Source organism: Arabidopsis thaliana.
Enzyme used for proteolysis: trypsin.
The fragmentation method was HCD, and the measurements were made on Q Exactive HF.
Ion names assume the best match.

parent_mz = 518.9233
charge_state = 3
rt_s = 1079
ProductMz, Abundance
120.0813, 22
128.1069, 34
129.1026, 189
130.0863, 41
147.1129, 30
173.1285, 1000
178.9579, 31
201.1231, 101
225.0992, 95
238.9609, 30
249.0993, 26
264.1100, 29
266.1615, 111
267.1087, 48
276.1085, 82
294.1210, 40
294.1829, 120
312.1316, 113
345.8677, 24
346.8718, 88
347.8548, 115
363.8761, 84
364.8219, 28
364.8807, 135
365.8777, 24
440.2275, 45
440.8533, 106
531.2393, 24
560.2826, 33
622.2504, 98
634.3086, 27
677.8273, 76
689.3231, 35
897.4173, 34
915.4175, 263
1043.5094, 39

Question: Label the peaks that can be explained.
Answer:
  147.11 y1 +K
  294.18 y2 +F
  560.28 y4 +HE
  689.32 y5 +E
  915.42 y7 +PE
  1043.51 y8 +K
  634.31 y10^2 +SH
  677.83 y11^2 +S
  201.12 b2 +SL
  129.10 y1-H2O
  130.09 y1-NH3
  897.42 y7-H2O
  173.13 a2
  225.10 internal-SH
  249.10 internal-EH-H2O
  266.16 internal-HK
  267.11 internal-EH
  294.12 internal-SSH-H2O
  312.13 internal-SSH
  440.23 internal-SSHK
  622.25 internal-PEEHE
  120.08 Imm-F

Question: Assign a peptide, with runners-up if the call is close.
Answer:
1) SLSSHKPEEHEFK (firm, 99%)